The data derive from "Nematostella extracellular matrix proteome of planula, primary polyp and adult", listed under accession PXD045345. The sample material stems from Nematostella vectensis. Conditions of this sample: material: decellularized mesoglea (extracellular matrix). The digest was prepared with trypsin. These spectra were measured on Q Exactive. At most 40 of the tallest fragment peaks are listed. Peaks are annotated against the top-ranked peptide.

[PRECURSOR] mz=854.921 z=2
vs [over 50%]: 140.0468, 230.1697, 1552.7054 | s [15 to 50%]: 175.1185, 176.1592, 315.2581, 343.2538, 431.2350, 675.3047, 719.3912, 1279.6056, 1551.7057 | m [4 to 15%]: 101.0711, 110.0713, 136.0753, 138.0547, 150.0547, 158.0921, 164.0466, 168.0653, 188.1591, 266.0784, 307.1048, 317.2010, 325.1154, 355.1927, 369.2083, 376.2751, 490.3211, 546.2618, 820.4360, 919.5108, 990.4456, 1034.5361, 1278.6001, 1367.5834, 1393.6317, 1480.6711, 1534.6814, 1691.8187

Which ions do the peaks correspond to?
101.0711: immonium Q; 158.0921: y1-NH3; 175.1185: y1; 230.1697: cleaved tag; 315.2581: a1; 343.2538: b1; 431.2350: y3; 490.3211: b2; 546.2618: y4; 675.3047: y5; 719.3912: b4; 820.4360: b5; 919.5108: b6; 990.4456: y8; 1034.5361: b7; 1278.6001: b9

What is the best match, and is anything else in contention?
  (tmt)-LFNDTVDEDQQR | 99%

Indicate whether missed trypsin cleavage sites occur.
Zero missed sites.

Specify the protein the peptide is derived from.
Uncharacterized protein (NEMVEDRAFT_v1g110232, A7S9R2), residues 308 to 319.

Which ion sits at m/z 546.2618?
What appears at m/z 546.2618 is y4, namely the last 4 residues (DQQR), charge 1+.